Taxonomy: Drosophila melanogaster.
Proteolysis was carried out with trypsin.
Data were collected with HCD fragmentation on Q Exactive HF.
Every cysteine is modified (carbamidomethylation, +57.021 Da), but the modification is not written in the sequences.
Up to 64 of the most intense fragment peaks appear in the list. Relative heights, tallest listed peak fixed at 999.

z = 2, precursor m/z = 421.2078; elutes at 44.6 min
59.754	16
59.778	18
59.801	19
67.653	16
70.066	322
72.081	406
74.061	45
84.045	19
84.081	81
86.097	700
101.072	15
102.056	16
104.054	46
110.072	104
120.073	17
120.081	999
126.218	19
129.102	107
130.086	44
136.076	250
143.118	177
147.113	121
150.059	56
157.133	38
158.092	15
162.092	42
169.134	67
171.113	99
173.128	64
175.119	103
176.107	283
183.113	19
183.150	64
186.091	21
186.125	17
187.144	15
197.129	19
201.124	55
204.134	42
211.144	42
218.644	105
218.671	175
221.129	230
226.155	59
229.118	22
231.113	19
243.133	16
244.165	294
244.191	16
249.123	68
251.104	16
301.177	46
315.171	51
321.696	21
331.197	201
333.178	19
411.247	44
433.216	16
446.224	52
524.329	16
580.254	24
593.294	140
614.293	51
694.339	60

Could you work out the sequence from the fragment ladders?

Charge 2+ and m/z 421.2078 put the neutral mass of the precursor at 840.401 Da.

Here is the y series, read from the C-terminus and starting from water plus a proton (19.018):
y1 147.113: +128.095 = K
y2 244.165: +97.052 = P
y3 331.197: +87.032 = S
y4 446.224: +115.027 = D
y5 593.294: +147.070 = F
y6 694.339: +101.045 = T
Step from the last y ion to MH+: 147.07 = F

FTFDSPK matches; calculated mass 840.402 Da.

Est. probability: 0.99
What each peak is:
imm P 70.066
imm T 74.061
imm K-NH3 84.081
imm F 120.081
y1-H2O 129.102
y1-NH3 130.086
y1 147.113
a2 221.129
y2-H2O 226.155
b2-H2O 231.113
y2 244.165
b2 249.123
y3 331.197
y4 446.224
y5 593.294
y6 694.339